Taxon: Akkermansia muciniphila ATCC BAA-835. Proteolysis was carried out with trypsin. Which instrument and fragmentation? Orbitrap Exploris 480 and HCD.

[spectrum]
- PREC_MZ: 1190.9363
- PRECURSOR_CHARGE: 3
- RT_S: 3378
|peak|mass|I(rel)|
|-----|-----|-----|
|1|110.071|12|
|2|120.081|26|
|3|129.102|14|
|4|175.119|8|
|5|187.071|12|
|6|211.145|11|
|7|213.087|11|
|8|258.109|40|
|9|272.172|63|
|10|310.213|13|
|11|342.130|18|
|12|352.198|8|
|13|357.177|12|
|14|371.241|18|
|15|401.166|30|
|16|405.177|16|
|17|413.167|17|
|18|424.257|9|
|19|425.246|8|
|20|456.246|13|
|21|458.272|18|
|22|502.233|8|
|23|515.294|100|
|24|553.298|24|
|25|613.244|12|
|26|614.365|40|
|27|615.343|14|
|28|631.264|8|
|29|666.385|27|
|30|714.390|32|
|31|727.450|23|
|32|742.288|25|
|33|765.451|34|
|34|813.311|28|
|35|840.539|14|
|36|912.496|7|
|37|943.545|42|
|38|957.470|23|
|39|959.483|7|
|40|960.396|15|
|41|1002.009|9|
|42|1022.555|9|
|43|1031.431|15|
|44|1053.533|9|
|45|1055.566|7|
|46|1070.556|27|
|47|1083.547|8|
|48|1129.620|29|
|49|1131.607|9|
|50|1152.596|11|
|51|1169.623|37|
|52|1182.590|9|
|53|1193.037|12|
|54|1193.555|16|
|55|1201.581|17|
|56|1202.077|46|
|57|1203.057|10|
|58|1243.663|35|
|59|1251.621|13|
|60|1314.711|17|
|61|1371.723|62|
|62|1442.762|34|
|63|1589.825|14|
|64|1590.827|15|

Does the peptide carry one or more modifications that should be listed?
No modifications to list.

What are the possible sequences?
DAAFPLVNEIVPTSDPDEAFAGANWCLLVGSVPR
Est. probability: 90%

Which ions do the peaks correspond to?
- 120.08: imm F
- 175.12: y(1)
- 187.07: b(2)
- 211.15: int(PL)
- 213.09: int(DP)
- 258.11: b(3)
- 272.17: y(2)
- 310.21: int(PLV)
- 342.13: int(PDE)
- 357.18: int(NEI)
- 371.24: y(3)
- 401.17: int(PTSD)
- 405.18: b(4)
- 413.17: int(PDEA)
- 424.26: int(PLVN)
- 456.25: int(LVNE)
- 458.27: y(4)
- 502.23: b(5)
- 515.29: y(5)
- 553.30: int(PLVNE)
- 613.24: int(PTSDPD)
- 614.37: y(6)
- 666.39: int(PLVNEI)
- 714.39: b(7)
- 727.45: y(7)
- 840.54: y(8)
- 943.55: y(9)
- 957.47: b(9)
- 1053.53: b(10)-NH3
- 1070.56: b(10)
- 1129.62: y(10)
- 1152.60: b(11)-NH3
- 1169.62: b(11)
- 1201.58: y(23)^2+
- 1202.08: y(23)^2+ M+1
- 1243.66: y(11)
- 1314.71: y(12)
- 1371.72: y(13)
- 1442.76: y(14)
- 1589.83: y(15)
- 1590.83: y(15) M+1

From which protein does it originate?
Malate dehydrogenase (mdh, B2UKY5), residues 59 to 92.

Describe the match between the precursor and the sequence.
Using the theoretical m/z of 1190.9240, one obtains an error of +10.4 ppm.

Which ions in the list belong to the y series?
y1, y2, y3, y4, y5, y6, y7, y8, y9, y10, y11, y12, y13, y14, y15 and y23.